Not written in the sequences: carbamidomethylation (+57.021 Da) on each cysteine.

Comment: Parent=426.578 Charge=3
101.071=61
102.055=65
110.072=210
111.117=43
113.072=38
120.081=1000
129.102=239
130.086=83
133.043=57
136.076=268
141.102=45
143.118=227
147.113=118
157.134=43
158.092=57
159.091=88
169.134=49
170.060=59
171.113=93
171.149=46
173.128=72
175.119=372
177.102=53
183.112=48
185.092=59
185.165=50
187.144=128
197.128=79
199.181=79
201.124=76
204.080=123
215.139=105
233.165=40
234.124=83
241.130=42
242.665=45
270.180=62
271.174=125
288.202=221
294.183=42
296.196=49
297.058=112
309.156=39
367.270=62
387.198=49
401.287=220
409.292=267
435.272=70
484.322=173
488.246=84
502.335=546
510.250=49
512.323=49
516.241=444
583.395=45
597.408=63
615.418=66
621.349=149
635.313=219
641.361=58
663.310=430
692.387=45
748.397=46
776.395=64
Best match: TREEFLTLIR
Confidence: 99%
PTMs: none
Elemental formula: C57H96N16O17
Theoretical neutral mass: 1276.7139 Da
Backbone bonds with an ion: 7 of 9
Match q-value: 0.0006
Species: Mus musculus
Stretches of unproven order: T1-E3
What each peak is:
102.055 → imm E
120.081 → imm F
158.092 → y1-NH3
175.119 → y1
187.144 → internal-LT-CO
197.128 → internal-LT-H2O
215.139 → internal-LT
241.130 → b2-NH3
242.665 → y4-H2O++
271.174 → y2-NH3
288.202 → y2
387.198 → b3
401.287 → y3
484.322 → y4-H2O
488.246 → a4
502.335 → y4
516.241 → b4
597.408 → y5-H2O
615.418 → y5
635.313 → a5
663.310 → b5
748.397 → a6
776.395 → b6

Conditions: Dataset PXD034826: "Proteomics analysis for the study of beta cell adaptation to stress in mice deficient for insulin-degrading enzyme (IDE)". The analysed material came from Mus musculus. The sample: strain: NOD; material: pancreatic islets. Digestion protease: trypsin. Spectrometer: timsTOF. The peak lists were processed by MaxQuant, which moves fragments of known charge to their 1+ m/z.